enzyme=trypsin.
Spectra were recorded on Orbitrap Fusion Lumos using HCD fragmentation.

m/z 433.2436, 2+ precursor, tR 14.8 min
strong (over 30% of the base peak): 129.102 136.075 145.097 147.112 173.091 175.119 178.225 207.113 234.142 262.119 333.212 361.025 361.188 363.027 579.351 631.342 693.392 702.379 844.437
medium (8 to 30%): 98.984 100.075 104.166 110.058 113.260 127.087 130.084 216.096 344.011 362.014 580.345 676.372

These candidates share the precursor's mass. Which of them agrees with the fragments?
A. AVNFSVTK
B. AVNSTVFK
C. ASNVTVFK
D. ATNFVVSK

It is D, ATNFVVSK. b and y ions matched to peaks: 1 for A, 1 for B, 1 for C and 6 for D.

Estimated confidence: secure
Assigned peaks:
147.112	y1
234.142	y2
333.212	y3
579.351	y5
693.392	y6
173.091	b2
129.102	y1-H2O
130.084	y1-NH3
676.372	y6-NH3
145.097	a2
361.188	internal NFV